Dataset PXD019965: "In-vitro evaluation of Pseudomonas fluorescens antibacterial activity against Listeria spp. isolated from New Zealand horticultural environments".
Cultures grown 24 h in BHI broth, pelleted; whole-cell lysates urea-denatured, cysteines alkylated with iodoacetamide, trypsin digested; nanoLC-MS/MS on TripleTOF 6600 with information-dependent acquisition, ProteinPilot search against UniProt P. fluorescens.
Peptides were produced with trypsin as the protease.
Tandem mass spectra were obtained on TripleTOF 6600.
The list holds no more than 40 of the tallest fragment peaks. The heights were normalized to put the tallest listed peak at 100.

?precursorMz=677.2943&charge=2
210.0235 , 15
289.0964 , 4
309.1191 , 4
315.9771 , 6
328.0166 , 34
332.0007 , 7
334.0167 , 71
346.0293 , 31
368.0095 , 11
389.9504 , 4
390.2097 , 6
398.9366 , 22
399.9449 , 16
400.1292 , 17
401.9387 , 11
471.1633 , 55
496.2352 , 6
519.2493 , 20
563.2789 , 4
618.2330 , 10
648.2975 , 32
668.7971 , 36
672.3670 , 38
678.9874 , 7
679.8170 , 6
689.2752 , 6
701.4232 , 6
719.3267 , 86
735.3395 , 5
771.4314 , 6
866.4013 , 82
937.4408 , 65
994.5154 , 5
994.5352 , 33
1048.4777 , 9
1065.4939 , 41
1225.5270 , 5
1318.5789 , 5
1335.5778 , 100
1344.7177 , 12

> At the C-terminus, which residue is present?
Arginine (R)

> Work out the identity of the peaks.
289.10 b2; 390.21 y4; 400.13 b3-NH3; 471.16 b4-NH3; 519.25 y5; 618.23 b5-NH3; 648.30 y6; 689.28 b6-NH3; 719.33 y7; 866.40 y8; 937.44 y9; 1048.48 y10-NH3; 1065.49 y10; 1225.53 y11

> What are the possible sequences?
* QC[+57.0215]QAFAEESGAR	99%

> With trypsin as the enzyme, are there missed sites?
Count: 0.